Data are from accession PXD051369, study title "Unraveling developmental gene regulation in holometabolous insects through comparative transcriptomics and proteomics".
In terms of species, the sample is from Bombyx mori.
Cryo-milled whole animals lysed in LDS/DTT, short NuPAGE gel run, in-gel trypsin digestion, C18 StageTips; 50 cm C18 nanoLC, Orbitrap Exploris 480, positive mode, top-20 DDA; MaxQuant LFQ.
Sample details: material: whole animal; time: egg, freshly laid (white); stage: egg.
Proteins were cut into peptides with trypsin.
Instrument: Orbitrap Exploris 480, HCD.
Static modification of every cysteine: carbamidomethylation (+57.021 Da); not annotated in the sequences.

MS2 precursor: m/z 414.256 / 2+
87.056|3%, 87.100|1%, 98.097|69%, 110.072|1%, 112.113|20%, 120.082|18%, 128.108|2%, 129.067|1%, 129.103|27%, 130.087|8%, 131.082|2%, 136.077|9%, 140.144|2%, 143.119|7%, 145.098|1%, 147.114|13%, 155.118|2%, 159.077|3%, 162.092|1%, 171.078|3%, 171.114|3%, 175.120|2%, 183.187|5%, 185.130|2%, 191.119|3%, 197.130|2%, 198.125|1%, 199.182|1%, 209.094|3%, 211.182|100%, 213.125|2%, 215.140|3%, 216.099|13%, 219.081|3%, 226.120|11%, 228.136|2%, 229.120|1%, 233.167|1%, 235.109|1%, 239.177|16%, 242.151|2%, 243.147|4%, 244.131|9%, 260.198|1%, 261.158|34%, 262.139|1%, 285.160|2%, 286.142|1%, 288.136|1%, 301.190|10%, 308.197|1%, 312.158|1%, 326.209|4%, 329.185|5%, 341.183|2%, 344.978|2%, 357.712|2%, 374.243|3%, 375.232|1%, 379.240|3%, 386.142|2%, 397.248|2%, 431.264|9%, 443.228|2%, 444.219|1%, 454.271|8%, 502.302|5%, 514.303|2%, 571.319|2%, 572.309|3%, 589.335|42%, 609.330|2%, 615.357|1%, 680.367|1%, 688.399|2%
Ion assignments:
y1 147.114
y2 261.158
y3 374.243
y4 431.264
y5 502.302
y6 589.335
y7 688.399
b2 239.177
b3 326.209
b4 397.248
b5 454.271
y1-H2O 129.103
y1-NH3 130.087
y2-H2O 243.147
y2-NH3 244.131
y6-H2O 571.319
y6-NH3 572.309
b3-H2O 308.197
b4-H2O 379.240
a1 112.113
a2 211.182
internal-AG 129.067
internal-SA-CO 131.082
internal-GI-CO 143.119
internal-SA 159.077
internal-GI 171.114
internal-SAG 216.099
internal-IN 228.136
internal-AGI 242.151
internal-GIN 285.160
internal-SAGI 329.185
Imm-N 87.056
Proposed sequence: [+26.0157]-LVSAGINK
ID confidence: 0.85
Next best: something unlisted (0.15)
Theoretical neutral mass: 826.4913 Da
Share of listed intensity explained: 66%
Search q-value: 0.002
Order taken from the database: none